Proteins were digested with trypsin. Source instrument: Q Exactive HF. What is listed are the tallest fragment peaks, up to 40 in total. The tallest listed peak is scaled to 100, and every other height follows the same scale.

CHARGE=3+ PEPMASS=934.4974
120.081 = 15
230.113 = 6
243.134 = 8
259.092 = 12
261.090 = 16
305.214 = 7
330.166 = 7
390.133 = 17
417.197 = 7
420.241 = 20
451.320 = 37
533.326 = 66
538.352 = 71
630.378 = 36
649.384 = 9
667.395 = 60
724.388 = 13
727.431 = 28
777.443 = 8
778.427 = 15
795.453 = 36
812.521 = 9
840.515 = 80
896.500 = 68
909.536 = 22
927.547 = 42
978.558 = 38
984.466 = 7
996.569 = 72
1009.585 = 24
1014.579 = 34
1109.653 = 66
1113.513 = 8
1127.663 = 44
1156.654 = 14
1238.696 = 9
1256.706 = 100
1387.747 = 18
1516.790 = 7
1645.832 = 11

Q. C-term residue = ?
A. Lysine, symbol K.

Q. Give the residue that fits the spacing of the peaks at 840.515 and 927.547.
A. The separation is 87.032, consistent with serine (S) at residue mass 87.032.

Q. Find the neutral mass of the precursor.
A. Result 2800.470 Da; calc: (m/z − 1.00728) × 3.

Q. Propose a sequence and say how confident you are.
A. (tmtpro)-DLPPLSSLEMEEFLTQESK(tmtpro), near certain, 99%

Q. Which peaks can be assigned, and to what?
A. {"immonium F": 120.081, "int. TQ": 230.113, "int. LE": 243.134, "int. EE": 259.092, "int. EM": 261.090, "cleaved tag": 305.214, "int. SLE": 330.166, "int. EME": 390.133, "int. SSLE": 417.197, "b1": 420.241, "y1": 451.320, "b2": 533.326, "y2": 538.352, "b3": 630.378, "y3-H2O": 649.384, "y3": 667.395, "b4": 727.431, "y4-H2O": 777.443, "y4-NH3": 778.427, "y4": 795.453, "a5": 812.521, "b5": 840.515, "y5": 896.500, "b6-H2O": 909.536, "b6": 927.547, "b7-H2O": 996.569, "y6": 1009.585, "b7": 1014.579, "b8-H2O": 1109.653, "b8": 1127.663, "y7": 1156.654, "b9-H2O": 1238.696, "b9": 1256.706, "b10": 1387.747, "b11": 1516.790, "b12": 1645.832}

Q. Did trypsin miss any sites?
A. No.

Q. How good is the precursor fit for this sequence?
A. The calculated value is m/z 934.4973, and the resulting error is +0.1 ppm.